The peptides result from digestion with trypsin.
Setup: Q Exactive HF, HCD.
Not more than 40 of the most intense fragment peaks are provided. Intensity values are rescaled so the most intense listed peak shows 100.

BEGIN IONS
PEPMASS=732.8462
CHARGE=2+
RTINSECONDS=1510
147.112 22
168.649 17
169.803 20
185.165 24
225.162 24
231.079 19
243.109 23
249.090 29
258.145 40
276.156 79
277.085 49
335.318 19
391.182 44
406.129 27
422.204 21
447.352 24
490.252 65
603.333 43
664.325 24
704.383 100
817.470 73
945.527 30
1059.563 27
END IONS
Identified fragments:
y(1): 147.112
y(2): 276.156
y(3): 391.182
y(4): 490.252
y(5): 603.333
y(6): 704.383
y(7): 817.470
y(8): 945.527
y(9): 1059.563
b(2): 277.085
b(3): 406.129
y(2)-H2O: 258.145
a(2): 249.090
int NQ: 243.109
Assignment: M[+15.9949]EENQITIVDEK (secure, 99%)
Modifications: oxidation on M1
Elemental formula: C60H101N15O25S
Error: -2.4 ppm
Bonds covered: 10 of 11
Neutral mass: 1463.678 Da
Order taken from the database: M1-E2